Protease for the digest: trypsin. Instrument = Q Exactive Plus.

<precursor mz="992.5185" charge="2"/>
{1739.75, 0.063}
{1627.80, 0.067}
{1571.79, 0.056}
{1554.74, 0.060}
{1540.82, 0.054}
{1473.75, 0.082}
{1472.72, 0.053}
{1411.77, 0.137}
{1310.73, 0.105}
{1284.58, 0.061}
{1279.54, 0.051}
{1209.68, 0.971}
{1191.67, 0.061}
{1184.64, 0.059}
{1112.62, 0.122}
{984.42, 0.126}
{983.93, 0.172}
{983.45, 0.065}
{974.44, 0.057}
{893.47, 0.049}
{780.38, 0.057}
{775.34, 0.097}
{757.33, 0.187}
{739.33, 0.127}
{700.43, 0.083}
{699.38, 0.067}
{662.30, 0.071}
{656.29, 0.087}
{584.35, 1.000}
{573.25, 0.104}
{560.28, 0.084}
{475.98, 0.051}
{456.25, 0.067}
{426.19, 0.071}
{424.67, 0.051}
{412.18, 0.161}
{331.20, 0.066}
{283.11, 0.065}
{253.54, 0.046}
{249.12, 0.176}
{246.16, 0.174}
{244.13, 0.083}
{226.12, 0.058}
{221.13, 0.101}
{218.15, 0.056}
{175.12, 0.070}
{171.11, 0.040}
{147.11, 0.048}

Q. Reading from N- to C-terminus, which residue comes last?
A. That is lysine (K).

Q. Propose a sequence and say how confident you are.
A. (ac)-ADKSETTPPSIDGNVLVAK
Confidence in the match: very high

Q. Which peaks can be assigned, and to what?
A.
147.11 y1
218.15 y2
700.43 y7
1112.62 y11
1209.68 y12
1310.73 y13
1411.77 y14
1540.82 y15
573.25 b5
775.34 b7
1284.58 b12
1554.74 b15
1191.67 y12-H2O
426.19 b4-H2O
656.29 b6-H2O
757.33 b7-H2O
662.30 b13-H2O++
171.11 int(VA)
244.13 int(DK)

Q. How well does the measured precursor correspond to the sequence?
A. m/z (calc) = 992.5153; error = +3.2 ppm.

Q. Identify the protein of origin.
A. 2-hydroxyacyl-CoA lyase (HACL, Q9LF46), residues 2 to 20 (other genes whose proteins hold it: 2).

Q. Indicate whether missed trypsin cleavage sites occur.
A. 1 skipped, after K3.